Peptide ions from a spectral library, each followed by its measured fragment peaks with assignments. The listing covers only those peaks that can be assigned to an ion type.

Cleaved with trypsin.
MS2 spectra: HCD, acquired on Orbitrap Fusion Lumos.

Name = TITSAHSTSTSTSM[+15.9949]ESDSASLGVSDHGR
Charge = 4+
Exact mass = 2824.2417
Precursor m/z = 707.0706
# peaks
(158.0927,15) = y1-NH3|(175.1192,11) = y1|(187.1444,100) = a2|(215.1392,20) = b2
(232.1406,8) = y2|(369.2000,36) = y3|(484.2241,9) = y4|(571.2594,43) = y5
(644.3017,13) = y13++|(670.3279,13) = y6|(709.3326,11) = y7-H2O|(727.3489,85) = y7
(840.4335,25) = y8|(868.4191,8) = b9-H2O|(969.4651,10) = b10-H2O|(998.5014,14) = y10
(1056.4979,9) = b11-H2O|(1085.5333,14) = y11|(1200.5594,11) = y12|(1287.5867,10) = y13
//
P(correct): 0.99

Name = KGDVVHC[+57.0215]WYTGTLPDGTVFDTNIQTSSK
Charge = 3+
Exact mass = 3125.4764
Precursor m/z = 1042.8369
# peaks
(120.0811,18) = Imm-F|(129.1026,29) = y1-H2O|(136.0760,20) = Imm-Y|(159.0921,26) = Imm-W
(185.0925,12) = internal-PD-CO|(213.0875,21) = internal-PD|(270.1092,26) = internal-PDG|(321.1777,15) = y3
(371.1570,26) = internal-PDGT|(422.2258,32) = y4|(470.2250,13) = internal-PDGTV|(491.7326,13) = b8++
(499.2892,16) = b5|(533.2565,17) = y5-NH3|(550.2842,34) = y5|(573.2657,18) = b9++
(636.3482,34) = b6|(652.3004,19) = b11++|(663.3685,20) = y6|(693.8182,45) = b12-H2O++
(702.8229,21) = b12++|(777.4130,20) = y7|(796.3792,32) = b7|(805.3882,15) = y15++
(878.4594,47) = y8|(982.4594,29) = b8|(993.4871,50) = y9|(1140.5557,100) = y10
(1145.5226,30) = b9|(1239.6237,27) = y11|(1246.5736,12) = b10|(1386.6301,21) = b12-H2O
(1397.6943,25) = y13|(1404.6406,22) = b12|(1489.7328,14) = a13|(1499.7119,19) = y27++
(1512.7247,13) = y14|(1517.7238,38) = b13|(1591.7656,14) = y15-H2O|(1609.7731,62) = y15
//
P(correct): 0.99

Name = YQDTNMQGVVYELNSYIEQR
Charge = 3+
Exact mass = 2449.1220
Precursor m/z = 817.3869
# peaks
(136.0760,100) = Imm-Y|(175.1192,26) = y1|(228.1347,9) = internal-LN|(235.1443,14) = internal-VY-CO
(244.0927,8) = internal-QD|(263.1402,9) = internal-VY|(265.1185,12) = internal-YE-CO|(292.1297,14) = b2
(293.1135,20) = internal-YE|(303.1779,27) = y2|(432.2207,24) = y3|(545.3048,26) = y4
(708.3691,23) = y5|(753.2855,11) = b6|(795.4022,40) = y6|(881.3416,30) = b7
(892.4219,17) = y7-NH3|(909.4443,67) = y7|(921.3426,8) = b8-NH3|(938.3655,21) = b8
(1005.5054,13) = y8-NH3|(1020.4074,11) = b9-NH3|(1022.5279,45) = y8|(1037.4353,13) = b9
(1133.5553,8) = y9-H2O|(1134.5569,10) = y9-H2O 13C|(1136.5103,10) = b10|(1151.5697,27) = y9
(1297.6097,10) = y10-NH3|(1314.6334,43) = y10|(1413.7080,18) = y11
//
P(correct): 0.99

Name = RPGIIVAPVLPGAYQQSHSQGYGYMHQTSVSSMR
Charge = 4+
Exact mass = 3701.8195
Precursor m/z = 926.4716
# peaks
(136.0761,20) = Imm-Y|(155.0819,13) = internal-PG|(169.0975,8) = internal-AP|(169.1339,8) = internal-PV-CO
(175.1194,19) = y1|(197.1290,10) = internal-PV|(226.1192,20) = internal-PGA|(354.2329,23) = b7++
(389.1836,8) = internal-PGAY|(402.7595,22) = b8++|(480.2262,12) = y4|(516.7497,15) = y9++
(517.2449,13) = internal-PGAYQ|(537.3518,8) = b5|(636.4205,14) = b6|(666.3249,30) = y6
(679.4608,8) = a7|(707.4579,76) = b7|(767.3746,44) = y7|(875.5844,32) = a9
(895.4323,50) = y8|(896.4019,29) = y24+++|(903.5794,88) = b9|(909.8990,13) = y16++
(978.4289,9) = y17++|(979.4869,7) = b27+++|(988.6688,52) = a10|(1016.6639,100) = b10
(1021.9456,14) = y18++|(1032.4916,33) = y9|(1077.4633,10) = y19-NH3++|(1141.4965,16) = y20-NH3++
(1163.5316,15) = y10|(1231.5400,7) = y21++|(1241.7773,9) = b13|(1295.5709,10) = y23++
(1335.5835,18) = y24-NH3++|(1344.0936,49) = y24++|(1383.6140,14) = y12|(1603.7074,13) = y14
(1818.8005,8) = y16
//
P(correct): 0.99